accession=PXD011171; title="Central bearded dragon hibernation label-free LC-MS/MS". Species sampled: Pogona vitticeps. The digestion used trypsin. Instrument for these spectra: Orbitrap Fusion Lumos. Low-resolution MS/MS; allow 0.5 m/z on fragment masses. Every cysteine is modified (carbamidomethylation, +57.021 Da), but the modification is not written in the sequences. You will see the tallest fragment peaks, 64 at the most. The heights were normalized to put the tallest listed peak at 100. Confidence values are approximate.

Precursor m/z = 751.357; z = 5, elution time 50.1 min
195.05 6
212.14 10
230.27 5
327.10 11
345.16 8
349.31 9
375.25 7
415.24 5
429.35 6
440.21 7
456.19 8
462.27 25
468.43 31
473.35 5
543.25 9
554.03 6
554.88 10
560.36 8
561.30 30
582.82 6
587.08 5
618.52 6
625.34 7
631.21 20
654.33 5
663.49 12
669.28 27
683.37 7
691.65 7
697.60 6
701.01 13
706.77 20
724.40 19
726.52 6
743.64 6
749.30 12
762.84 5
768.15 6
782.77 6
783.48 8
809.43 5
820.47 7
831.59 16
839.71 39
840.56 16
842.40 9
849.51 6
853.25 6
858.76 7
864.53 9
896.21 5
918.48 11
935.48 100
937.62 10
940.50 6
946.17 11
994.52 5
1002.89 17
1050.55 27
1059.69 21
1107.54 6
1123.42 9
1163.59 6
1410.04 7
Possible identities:
  HGGYKPSDQHKTDLNPDNLQGGDDLDPNYVLSSR	99%
Formula: C159H242N48O58 | Source protein: creatine kinase (CKB, A0A6J0V223) | Organism: Pogona vitticeps | Neutral mass: 3751.749 Da
Fragment assignments:
195.05 6 b2
212.14 10 ?
230.27 5 ?
327.10 11 ?
345.16 8 ?
349.31 9 y3
375.25 7 ?
415.24 5 b4
429.35 6 ?
440.21 7 ?
456.19 8 ?
462.27 25 y4
468.43 31 y8^2+
473.35 5 ?
543.25 9 b5
554.03 6 ?
554.88 10 ?
560.36 8 ?
561.30 30 y5
582.82 6 ?
587.08 5 ?
618.52 6 b11^2+
625.34 7 ?
631.21 20 b17^3+
654.33 5 ?
663.49 12 ?
669.28 27 b18^3+ or b12^2+
683.37 7 ?
691.65 7 ?
697.60 6 ?
701.01 13 ?
706.77 20 b19^3+
724.40 19 y6
726.52 6 ?
743.64 6 ?
749.30 12 ?
762.84 5 ?
768.15 6 ?
782.77 6 ?
783.48 8 ?
809.43 5 ?
820.47 7 y7-H2O
831.59 16 ?
839.71 39 b15^2+
840.56 16 ?
842.40 9 b8
849.51 6 ?
853.25 6 ?
858.76 7 ?
864.53 9 ?
896.21 5 ?
918.48 11 y8-NH3
935.48 100 y8
937.62 10 ?
940.50 6 ?
946.17 11 b17^2+
994.52 5 ?
1002.89 17 b18^2+
1050.55 27 y9
1059.69 21 b19^2+
1107.54 6 b10
1123.42 9 b20^2+
1163.59 6 y10
1410.04 7 ?